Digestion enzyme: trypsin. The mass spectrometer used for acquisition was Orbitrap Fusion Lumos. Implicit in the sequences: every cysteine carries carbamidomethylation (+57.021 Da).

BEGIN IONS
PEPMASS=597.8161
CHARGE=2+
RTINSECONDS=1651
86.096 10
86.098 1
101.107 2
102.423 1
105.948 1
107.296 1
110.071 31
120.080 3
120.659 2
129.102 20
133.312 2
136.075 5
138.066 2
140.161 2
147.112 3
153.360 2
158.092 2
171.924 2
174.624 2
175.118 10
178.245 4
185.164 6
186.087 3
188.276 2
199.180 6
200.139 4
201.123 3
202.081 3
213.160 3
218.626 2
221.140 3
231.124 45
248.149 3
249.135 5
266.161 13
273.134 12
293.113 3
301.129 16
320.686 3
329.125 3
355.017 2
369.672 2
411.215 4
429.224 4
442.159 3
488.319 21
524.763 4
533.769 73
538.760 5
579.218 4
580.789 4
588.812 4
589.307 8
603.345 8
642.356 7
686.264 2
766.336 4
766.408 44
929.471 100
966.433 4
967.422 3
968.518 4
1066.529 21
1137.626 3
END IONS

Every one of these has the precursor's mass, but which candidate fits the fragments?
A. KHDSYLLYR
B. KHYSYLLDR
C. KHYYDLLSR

Answer: C (KHYYDLLSR).

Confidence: confident, 99%
Fragment ions: 175.118 y1 | 488.319 y4 | 603.345 y5 | 766.408 y6 | 929.471 y7 | 1066.529 y8 | 533.769 y8(2+) | 266.161 b2 | 429.224 b3 | 158.092 y1-NH3 | 524.763 y8-H2O(2+) | 248.149 b2-H2O | 249.135 b2-NH3 | 411.215 b3-H2O | 101.107 a1 | 588.812 p-H2O(2+) | 589.307 p-NH3(2+) | 201.123 int(LS) | 273.134 int(HY-CO) | 301.129 int(HY) | 442.159 int(YYD) | 579.218 int(HYYD) | 86.096 imm. L/I | 110.071 imm. H | 136.075 imm. Y